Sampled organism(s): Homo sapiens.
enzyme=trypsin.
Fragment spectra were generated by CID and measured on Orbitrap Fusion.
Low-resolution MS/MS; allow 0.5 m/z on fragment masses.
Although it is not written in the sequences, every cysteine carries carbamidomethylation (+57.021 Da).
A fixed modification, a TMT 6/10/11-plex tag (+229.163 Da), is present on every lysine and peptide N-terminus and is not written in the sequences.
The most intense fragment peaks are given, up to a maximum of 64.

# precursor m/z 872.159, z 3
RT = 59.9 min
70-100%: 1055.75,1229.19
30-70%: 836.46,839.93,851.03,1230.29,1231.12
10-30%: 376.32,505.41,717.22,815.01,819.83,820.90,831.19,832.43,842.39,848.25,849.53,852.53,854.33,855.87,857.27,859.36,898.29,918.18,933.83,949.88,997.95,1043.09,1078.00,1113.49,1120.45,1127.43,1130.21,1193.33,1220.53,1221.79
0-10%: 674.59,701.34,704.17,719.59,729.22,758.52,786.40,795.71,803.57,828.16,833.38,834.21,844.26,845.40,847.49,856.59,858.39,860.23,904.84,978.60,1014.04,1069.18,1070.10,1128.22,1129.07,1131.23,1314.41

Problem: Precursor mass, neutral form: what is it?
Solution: (m/z − 1.00728) × 3 = 2613.455 Da.

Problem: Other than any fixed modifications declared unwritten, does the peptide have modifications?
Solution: None.

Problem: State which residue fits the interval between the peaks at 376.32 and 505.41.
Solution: The distance between the peaks is 129.09, which fits the residue mass of glutamate (E), 129.04.

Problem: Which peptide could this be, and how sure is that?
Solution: MVQEAEKYKAEDEK (almost certain, 99%)

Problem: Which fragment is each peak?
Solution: 376.32 = y1 | 505.41 = y2 | 849.53 = y8 2+ | 949.88 = y10 2+ | 1014.04 = y11 2+ | 1078.00 = y12 2+ | 717.22 = b4 | 719.59 = b8 2+ | 898.29 = b9 2+ | 933.83 = b10 2+ | 997.95 = b11 2+ | 1055.75 = b12 2+ | 704.17 = b12 3+ | 1120.45 = b13 2+

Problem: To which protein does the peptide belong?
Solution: Heat shock cognate 71 kDa protein (HSPA8, P11142), residues 518 to 531.

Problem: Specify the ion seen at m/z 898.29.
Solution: The peak at m/z 898.29 is assigned to b9 2+, which represents the first 9 residues (MVQEAEKYK), charge 2+.

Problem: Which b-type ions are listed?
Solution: b4, b8, b9, b10, b11, b12 and b13.

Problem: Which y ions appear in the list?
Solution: y1, y2, y8, y10, y11 and y12.